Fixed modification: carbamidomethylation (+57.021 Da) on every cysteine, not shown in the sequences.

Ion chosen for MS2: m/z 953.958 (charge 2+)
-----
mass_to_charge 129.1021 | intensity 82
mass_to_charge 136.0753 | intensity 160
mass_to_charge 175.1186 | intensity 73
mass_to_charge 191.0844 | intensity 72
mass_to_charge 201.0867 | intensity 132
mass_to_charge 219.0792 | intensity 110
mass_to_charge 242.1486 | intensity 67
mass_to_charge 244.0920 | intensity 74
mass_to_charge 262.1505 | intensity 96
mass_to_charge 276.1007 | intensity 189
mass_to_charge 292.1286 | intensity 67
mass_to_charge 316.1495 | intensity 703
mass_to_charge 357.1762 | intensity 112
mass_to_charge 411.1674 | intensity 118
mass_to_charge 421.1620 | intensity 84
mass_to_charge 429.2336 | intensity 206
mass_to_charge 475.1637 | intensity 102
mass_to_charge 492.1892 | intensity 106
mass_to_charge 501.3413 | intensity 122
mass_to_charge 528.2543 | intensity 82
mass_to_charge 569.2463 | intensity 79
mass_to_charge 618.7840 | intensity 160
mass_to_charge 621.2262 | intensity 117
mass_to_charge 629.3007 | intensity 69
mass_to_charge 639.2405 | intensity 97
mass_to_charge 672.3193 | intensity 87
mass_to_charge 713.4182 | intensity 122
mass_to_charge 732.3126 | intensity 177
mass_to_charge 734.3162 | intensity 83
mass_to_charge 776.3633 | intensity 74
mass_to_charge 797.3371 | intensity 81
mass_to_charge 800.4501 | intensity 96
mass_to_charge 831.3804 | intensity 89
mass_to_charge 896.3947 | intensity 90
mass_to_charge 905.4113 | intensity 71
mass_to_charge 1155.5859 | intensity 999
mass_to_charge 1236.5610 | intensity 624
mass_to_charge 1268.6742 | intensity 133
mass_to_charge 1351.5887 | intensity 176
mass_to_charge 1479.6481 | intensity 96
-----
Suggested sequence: SMGYAELPEESPDAAVLK - 90%
Mods: none | Molecular formula: C83H131N19O30S | Theoretical neutral mass: 1905.9030 Da | Intensity explained: 46% | Bonds covered: 7 of 17 | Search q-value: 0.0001 | Source protein: Multifunctional methyltransferase subunit TRM112 homolog A (TRM112A, Q8LFJ5) | Protein's organism: Arabidopsis thaliana | Precursor neutral mass: 1905.901 Da
Assignments:
129.10 → y(1)-H2O
136.08 → imm Y
191.08 → a(2)
201.09 → int AE
219.08 → b(2)
242.15 → int AAV
276.10 → b(3)
292.13 → int GYA
357.18 → int DAAV
492.19 → b(5)-H2O
501.34 → y(5)
621.23 → b(6)-H2O
639.24 → b(6)
713.42 → y(7)
734.32 → b(7)-H2O
800.45 → y(8)
1155.59 → y(11)
1268.67 → y(12)

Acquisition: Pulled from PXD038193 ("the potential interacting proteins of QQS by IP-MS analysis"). Derived from Arabidopsis thaliana. Conditions of this sample: material: anthers; time: flower stage 12-15; genotype: wild type; extract: anti-FLAG immunoprecipitation. Enzymatic digestion was performed using trypsin. The peptide ions were fragmented by HCD; the mass spectrometer was LTQ.